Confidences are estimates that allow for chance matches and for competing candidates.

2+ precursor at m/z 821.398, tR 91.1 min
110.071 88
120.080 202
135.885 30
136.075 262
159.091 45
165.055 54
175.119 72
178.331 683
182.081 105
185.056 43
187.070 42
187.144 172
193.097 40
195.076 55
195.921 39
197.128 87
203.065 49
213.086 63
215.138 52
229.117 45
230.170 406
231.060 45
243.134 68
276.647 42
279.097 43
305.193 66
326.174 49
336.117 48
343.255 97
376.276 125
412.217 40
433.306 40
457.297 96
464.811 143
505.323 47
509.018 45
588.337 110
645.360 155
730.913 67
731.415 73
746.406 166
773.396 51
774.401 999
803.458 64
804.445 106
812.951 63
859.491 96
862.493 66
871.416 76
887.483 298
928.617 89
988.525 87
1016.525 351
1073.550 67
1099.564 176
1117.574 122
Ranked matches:
1. (tmt)-LNMGEIETLDDY (almost certain, 99%)
Modifications: a TMT 6/10/11-plex tag on the N-terminus
Formula: C68[13C]4H113N14[15N]O26S
Intensity explained: 58%
Cleavages seen: 9 of 11
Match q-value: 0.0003
Species: Homo sapiens
Precursor neutral mass: 1640.781 Da
Residues the ladder does not order: L9-D11
Peak labels: 182.081 y1 | 343.255 b1 | 457.297 b2 | 588.337 b3 | 645.360 b4 | 774.401 b5 | 887.483 b6 | 1016.525 b7 | 1117.574 b8 | 279.097 y2-H2O | 1099.564 b8-H2O | 746.406 a5 | 859.491 a6 | 187.070 int GE | 187.144 int TL-CO | 197.128 int TL-H2O | 203.065 int DD-CO | 215.138 int TL | 229.117 int LD | 231.060 int DD | 243.134 int EI | 136.075 immonium Y | 230.170 cleaved tag

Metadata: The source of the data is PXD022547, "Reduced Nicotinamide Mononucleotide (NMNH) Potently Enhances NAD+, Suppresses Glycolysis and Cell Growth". Species: Homo sapiens. Sample details: material: cultured cells. The protein sample was treated with trypsin for digestion. Run on Orbitrap Fusion Lumos, fragmented with HCD.